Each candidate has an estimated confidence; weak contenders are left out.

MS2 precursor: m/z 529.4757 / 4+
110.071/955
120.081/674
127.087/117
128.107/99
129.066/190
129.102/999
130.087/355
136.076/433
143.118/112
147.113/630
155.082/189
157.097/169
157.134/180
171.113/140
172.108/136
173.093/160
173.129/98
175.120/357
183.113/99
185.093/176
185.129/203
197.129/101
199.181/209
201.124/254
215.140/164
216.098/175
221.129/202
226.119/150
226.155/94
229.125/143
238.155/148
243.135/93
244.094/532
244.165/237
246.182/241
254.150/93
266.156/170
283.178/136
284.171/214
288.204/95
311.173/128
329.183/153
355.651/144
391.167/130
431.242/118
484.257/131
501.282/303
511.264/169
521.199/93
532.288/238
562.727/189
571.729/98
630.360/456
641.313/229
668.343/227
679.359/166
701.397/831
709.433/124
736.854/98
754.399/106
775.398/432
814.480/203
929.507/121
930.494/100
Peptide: PSQMEHAMETM(ox)M(ox)FTFHK, likely, 65% or PSQMEHAM(ox)ETM(ox)MFTFHK, unlikely, 15% or PSQMEHAM(ox)ETMM(ox)FTFHK, unlikely, 15%
The doubt is over which residue is modified.
Source protein: Protein S100-A10 (S100A10, P60903); Residues: 2-18; Protein's organism: Homo sapiens; Precursor neutral mass: 2113.874 Da
Ion assignments (first sequence):
129.102  y1-H2O
110.071  immonium H
120.081  immonium F
147.113  y1
130.087  y1-NH3
532.288  y4
284.171  y2
562.727  b10-H2O^2+
185.093  b2
157.097  a2
679.359  y5
355.651  b6^2+
391.167  b7^2+
431.242  y3
571.729  b10^2+

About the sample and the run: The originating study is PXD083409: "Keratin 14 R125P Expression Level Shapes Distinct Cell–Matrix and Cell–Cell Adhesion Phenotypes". In terms of species, the sample is from Homo sapiens. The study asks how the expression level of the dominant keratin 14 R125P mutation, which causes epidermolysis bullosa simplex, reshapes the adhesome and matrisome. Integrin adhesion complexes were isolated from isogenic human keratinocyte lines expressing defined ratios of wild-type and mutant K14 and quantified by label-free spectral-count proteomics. Recorded for this sample: material: integrin adhesion complexes from keratinocytes; time: 72 h culture; extract: DTBP-crosslinked integrin adhesion complex isolation, in-gel trypsin digestion. Enzymatic digestion was performed using trypsin. Note that the instrument was Q Exactive HF.